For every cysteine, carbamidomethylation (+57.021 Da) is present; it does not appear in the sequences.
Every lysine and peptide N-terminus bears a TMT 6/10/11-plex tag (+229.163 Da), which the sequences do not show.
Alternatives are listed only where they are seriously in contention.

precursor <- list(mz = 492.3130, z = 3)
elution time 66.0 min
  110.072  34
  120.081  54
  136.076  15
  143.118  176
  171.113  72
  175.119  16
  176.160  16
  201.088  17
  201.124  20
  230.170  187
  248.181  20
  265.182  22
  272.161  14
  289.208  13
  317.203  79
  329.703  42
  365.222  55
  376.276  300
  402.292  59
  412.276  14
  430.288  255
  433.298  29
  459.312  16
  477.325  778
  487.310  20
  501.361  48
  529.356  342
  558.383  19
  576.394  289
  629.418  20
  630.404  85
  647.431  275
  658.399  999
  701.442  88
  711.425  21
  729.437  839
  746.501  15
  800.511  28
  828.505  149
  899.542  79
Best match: SLVEAVAVTK - high, 99%
Modified residues: only the fixed ones
Mass error: -0.0 ppm
Matched intensity: 94%
Backbone bonds with an ion: 9 of 9
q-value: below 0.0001
Protein: Large ribosomal subunit protein mL42 (mRpL42, Q7K0A0)
Protein positions: 27-36
Organism: Drosophila melanogaster
Stretches of unproven order: none
Explained peaks:
- 143.118: int. AV-CO
- 171.113: int. AV
- 201.088: int. EA
- 201.124: int. VT
- 230.170: intact tag
- 272.161: int. AVT
- 289.208: a1+
- 317.203: b1+
- 376.276: y1+
- 402.292: a2+
- 412.276: b2-H2O+
- 430.288: b2+
- 459.312: y2-H2O+
- 477.325: y2+
- 501.361: a3+
- 529.356: b3+
- 558.383: y3-H2O+
- 576.394: y3+
- 629.418: y4-H2O+
- 630.404: y4-NH3+
- 647.431: y4+
- 658.399: b4+
- 701.442: a5+
- 711.425: b5-H2O+
- 729.437: b5+
- 746.501: y5+
- 800.511: y6-NH3+
- 828.505: b6+
- 899.542: b7+

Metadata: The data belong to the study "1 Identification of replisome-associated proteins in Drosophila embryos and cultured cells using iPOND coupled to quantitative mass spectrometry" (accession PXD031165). Derived from Drosophila melanogaster. Sample conditions: extract: iPOND streptavidin pull-down of EdU-labelled nascent chromatin; multiplexed conditions: EdU pulse and thymidine chase replicates. The peptides come from proteins digested with trypsin. Ions fragmented via HCD.